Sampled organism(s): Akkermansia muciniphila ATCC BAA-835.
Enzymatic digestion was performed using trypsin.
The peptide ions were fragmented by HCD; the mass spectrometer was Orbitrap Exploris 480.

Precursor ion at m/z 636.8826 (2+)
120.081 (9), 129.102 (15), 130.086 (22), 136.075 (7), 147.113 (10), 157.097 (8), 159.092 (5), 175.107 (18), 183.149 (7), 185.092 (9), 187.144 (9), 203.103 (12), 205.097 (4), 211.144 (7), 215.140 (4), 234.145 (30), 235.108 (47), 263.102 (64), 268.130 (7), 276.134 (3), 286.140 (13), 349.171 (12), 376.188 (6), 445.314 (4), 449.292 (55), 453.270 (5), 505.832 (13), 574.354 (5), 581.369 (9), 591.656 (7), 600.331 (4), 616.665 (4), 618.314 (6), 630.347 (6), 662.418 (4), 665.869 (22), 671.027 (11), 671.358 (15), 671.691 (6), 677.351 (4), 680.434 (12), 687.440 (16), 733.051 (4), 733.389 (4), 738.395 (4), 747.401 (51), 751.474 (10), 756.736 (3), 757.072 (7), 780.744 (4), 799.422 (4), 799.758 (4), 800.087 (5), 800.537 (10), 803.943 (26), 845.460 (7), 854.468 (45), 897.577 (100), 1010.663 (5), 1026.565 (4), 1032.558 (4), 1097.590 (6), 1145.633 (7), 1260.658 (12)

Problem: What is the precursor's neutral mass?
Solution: Mass (neutral) 1271.751 Da, computed as (m/z − 1.00728) × 2.

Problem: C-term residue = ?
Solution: Residue: lysine (K).

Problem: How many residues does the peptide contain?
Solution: Length: 11 residues.

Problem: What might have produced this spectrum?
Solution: {"DFLPLLEKVAK": "99%"}

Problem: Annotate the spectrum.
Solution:
120.08: imm F
129.10: y1-H2O
130.09: y1-NH3
147.11: y1
183.15: int LP-CO
211.14: int LP
235.11: a2
263.10: b2
376.19: b3
445.31: y4
449.29: y8^2+
453.27: int PLLE
505.83: y9^2+
574.35: y5
581.37: int PLLEK
680.43: int PLLEKV
687.44: y6
897.58: y8
1010.66: y9

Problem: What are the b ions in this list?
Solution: b2 and b3.

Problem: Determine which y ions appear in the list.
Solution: y1, y4, y5, y6, y8 and y9.